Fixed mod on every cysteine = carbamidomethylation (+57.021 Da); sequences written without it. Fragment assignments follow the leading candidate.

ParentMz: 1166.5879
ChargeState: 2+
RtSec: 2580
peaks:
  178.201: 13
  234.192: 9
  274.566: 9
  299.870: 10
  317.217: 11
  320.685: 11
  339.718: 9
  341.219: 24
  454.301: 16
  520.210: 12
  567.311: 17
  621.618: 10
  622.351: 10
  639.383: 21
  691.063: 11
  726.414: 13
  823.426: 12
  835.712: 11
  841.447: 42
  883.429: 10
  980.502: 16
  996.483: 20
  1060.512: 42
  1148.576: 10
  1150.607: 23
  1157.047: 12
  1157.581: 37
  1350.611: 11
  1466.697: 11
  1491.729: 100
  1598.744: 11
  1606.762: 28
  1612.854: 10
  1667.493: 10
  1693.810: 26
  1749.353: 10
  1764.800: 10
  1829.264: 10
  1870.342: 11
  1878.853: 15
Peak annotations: [(317.217, "y3 +GIK"), (567.311, "y5 +SY"), (980.502, "y9"), (1150.607, "y11 +GL"), (1491.729, "y14 +PDE"), (1606.762, "y15 +D"), (1693.810, "y16 +S"), (1764.800, "y17 +A"), (1878.853, "y18 +N"), (996.483, "y19++ +L"), (1060.512, "y20++ +Q"), (341.219, "b3 +VIQ"), (454.301, "b4 +L"), (639.383, "b6 +NA"), (726.414, "b7 +S"), (841.447, "b8 +D"), (1466.697, "b14"), (622.351, "b6-NH3"), (823.426, "b8-H2O"), (1157.581, "prec-H2O++")]
Peptide: VIQLNASDPDEGLNGEISYGIK
Confidence: 0.99
Modifications: none | Calculated mass: 2331.1594 Da | Precursor mass error: +0.8 ppm | Intensity explained: 70% | Residues the ladder does not order: V1-I2, P9-E11, G12-L13, G15-I17, S18-Y19, G20-K22

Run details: Sample conditions: run type: standard. Acquired with HCD fragmentation. These are synthetic peptides, not a digest.